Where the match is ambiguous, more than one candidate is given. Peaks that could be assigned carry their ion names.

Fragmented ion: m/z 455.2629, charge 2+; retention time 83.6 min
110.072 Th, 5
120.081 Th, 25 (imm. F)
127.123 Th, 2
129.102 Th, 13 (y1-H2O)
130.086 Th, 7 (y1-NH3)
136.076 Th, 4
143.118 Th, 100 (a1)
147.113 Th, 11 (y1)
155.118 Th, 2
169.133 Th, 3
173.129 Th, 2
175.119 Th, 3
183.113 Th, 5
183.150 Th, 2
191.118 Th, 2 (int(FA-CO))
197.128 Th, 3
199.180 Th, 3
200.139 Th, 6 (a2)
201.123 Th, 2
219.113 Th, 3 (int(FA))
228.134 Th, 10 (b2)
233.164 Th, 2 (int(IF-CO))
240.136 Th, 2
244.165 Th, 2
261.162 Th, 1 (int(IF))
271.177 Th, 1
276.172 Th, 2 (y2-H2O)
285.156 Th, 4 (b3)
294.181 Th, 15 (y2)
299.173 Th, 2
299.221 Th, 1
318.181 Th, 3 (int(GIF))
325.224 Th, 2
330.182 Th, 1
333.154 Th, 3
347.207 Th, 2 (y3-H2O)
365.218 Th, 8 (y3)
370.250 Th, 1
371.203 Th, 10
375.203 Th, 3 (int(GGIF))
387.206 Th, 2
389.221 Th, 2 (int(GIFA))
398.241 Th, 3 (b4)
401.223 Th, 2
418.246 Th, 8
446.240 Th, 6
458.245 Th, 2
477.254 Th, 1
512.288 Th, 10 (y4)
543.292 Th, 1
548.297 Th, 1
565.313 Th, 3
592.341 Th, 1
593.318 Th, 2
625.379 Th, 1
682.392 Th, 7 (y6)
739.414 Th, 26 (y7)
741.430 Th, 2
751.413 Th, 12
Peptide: [+57.0215]-IGGIFAFK [probable, 90%]
Calculated mass: 908.5120 Da
Cleavages seen: 7 of 7
Protein match: Sterol carrier protein 2 (SCP2, P22307)
Organism: Homo sapiens

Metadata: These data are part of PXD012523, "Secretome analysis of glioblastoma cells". Source organism: Homo sapiens. Conditions of this sample: strain: LN308 glioblastoma cell line; material: conditioned medium (secretome); medium: serum-free DMEM; extract: ethanol-precipitated proteins, tryptic digest. For digestion, trypsin was used. MS instrument: Q Exactive | fragmentation: HCD.